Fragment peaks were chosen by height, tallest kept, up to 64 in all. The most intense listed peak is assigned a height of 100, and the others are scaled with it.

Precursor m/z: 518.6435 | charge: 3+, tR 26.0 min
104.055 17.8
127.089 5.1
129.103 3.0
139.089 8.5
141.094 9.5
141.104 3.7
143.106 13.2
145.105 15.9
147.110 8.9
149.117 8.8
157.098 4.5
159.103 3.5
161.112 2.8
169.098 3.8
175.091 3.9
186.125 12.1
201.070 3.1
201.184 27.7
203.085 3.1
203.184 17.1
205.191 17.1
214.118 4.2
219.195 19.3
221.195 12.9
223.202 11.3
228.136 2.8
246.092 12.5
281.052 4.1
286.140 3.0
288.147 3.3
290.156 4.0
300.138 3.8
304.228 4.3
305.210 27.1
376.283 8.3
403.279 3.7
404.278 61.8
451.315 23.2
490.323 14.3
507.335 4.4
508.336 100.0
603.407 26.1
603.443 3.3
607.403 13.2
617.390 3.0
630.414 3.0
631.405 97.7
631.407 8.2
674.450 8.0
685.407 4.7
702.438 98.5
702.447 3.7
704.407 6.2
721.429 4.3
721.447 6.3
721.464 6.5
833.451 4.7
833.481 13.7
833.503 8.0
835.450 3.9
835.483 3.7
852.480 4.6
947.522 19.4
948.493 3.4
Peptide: (itraq8)-VNLAMNVGK(itraq8) [very high]
Mass error: -8.6 ppm | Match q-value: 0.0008 | Order not fixed by the main ion series: N2-L3
Labelled peaks: 305.210 = cleaved tag; 376.283 = a1; 404.278 = b1; 451.315 = y1; 490.323 = a2; 508.336 = y2; 603.407 = a3; 607.403 = y3; 631.407 = b3; 674.450 = a4; 685.407 = b4-NH3; 702.447 = b4; 721.447 = y4; 833.481 = b5; 852.480 = y5; 947.522 = b6

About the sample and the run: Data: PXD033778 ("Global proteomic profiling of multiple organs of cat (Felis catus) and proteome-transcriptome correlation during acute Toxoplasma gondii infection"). The biological material was derived from Felis catus. Experimental condition: time: 7 days post-infection. The protease used was trypsin. The instrument was TripleTOF 5600.